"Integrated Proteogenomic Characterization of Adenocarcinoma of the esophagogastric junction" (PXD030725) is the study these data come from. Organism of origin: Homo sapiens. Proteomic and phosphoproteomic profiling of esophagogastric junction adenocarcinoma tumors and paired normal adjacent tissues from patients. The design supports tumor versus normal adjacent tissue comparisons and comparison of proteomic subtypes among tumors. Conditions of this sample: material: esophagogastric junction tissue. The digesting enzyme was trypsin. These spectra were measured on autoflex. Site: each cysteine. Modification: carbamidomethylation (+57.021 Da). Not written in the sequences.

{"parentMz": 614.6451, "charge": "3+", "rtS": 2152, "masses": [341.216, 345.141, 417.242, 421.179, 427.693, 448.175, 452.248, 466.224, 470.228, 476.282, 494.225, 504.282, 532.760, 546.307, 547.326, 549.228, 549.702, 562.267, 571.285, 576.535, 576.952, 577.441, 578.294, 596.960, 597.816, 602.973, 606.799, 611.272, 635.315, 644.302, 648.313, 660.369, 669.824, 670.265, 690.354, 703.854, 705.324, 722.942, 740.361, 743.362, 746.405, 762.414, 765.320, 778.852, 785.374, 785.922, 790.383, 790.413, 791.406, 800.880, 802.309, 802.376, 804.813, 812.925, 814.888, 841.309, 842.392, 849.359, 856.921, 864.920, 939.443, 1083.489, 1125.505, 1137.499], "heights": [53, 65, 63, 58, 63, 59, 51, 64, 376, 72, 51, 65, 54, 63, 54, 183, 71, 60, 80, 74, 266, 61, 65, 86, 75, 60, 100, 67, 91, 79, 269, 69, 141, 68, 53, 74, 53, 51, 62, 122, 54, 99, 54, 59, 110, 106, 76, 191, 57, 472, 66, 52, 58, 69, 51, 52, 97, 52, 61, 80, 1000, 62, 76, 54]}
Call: IKDFANTIPGHGGIMDR
Estimated probability: 99%
Modified residues: none; Formula: C80H128N24O24S; Mass error: -6.5 ppm; Cleavages seen: 10 of 16; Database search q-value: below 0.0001; Observed mass: 1840.913 Da
Peak annotations: y3 (421.179), y6 (648.313), y7 (785.374), y8 (842.392), y9 (939.443), y9++ (470.228), y13++ (669.824), y14++ (743.362), y15++ (800.880), y16++ (864.920), y16+++ (576.952), b4 (504.282), b7 (790.413), b8++ (452.248), b11++ (597.816), a4 (476.282), a7 (762.414)